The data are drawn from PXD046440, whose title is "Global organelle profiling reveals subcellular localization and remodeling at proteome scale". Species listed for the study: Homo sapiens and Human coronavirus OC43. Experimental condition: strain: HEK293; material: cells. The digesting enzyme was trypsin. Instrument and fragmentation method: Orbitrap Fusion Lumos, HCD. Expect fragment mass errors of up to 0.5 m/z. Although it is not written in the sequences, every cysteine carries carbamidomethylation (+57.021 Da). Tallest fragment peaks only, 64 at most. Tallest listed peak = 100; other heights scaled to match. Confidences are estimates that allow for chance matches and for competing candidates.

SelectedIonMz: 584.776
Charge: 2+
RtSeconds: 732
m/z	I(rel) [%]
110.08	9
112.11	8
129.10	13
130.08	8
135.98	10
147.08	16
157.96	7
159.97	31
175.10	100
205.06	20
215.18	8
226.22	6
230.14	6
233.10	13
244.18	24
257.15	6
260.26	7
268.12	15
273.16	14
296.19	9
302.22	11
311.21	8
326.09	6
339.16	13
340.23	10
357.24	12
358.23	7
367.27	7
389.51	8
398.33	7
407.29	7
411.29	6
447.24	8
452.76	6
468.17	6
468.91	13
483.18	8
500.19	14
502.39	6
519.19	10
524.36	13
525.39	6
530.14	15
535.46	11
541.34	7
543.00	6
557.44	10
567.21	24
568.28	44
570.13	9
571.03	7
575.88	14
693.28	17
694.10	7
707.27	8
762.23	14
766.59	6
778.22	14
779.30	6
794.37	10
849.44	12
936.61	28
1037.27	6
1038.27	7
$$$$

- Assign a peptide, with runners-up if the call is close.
  MTSAAHYYPK 99%

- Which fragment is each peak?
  {"imm(H)": 110.08, "y1-H2O": 129.10, "imm(Y)": 135.98, "y1": 147.08, "a2": 205.06, "b2-H2O": 215.18, "y2-H2O": 226.22, "b2": 233.10, "y2": 244.18, "b3-H2O": 302.22, "y3": 407.29, "y8(2+)": 468.91, "y9(2+)": 519.19, "p-H2O(2+)": 575.88, "y5": 707.27, "b7": 762.23, "y7": 849.44, "y8": 936.61}

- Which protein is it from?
  Glucose-fructose oxidoreductase domain-containing protein 1 (GFOD1, Q9NXC2, Homo sapiens), residues 104 to 113.